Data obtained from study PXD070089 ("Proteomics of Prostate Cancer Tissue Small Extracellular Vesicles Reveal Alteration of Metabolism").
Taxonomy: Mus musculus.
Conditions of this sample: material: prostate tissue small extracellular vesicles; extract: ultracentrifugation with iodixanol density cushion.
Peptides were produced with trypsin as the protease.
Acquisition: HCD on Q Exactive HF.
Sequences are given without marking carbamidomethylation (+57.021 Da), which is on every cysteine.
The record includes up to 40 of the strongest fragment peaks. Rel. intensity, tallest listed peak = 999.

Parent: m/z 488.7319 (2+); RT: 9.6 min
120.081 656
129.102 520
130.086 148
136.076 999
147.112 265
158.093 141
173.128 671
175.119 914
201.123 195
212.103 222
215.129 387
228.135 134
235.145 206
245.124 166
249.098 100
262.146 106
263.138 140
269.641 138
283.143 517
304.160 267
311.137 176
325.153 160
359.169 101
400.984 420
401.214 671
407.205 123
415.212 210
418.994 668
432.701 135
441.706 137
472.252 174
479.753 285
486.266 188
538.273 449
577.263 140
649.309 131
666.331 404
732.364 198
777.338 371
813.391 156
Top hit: YFQHPER
Conf.: 0.90
Chemical formula: C45H61N13O12; Theoretical neutral mass: 975.4563 Da; Share of listed intensity explained: 48%; Bond coverage: 6 of 6; Taxon: Mus musculus; Precursor neutral mass: 975.449 Da; Specificity: one end was not made by the enzyme; Order not fixed by the main ion series: none
Assigned peaks:
120.081 656 imm F
129.102 520 ?
130.086 148 ?
136.076 999 imm Y
147.112 265 ?
158.093 141 y1-NH3
173.128 671 ?
175.119 914 y1
201.123 195 ?
212.103 222 ?
215.129 387 ?
228.135 134 ?
235.145 206 ?
245.124 166 ?
249.098 100 ?
262.146 106 ?
263.138 140 ?
269.641 138 y4++
283.143 517 a2
304.160 267 y2
311.137 176 b2
325.153 160 y5-NH3++
359.169 101 ?
400.984 420 ?
401.214 671 y3
407.205 123 y6++
415.212 210 ?
418.994 668 ?
432.701 135 ?
441.706 137 ?
472.252 174 ?
479.753 285 ?
486.266 188 ?
538.273 449 y4
577.263 140 ?
649.309 131 y5-NH3
666.331 404 y5
732.364 198 ?
777.338 371 ?
813.391 156 y6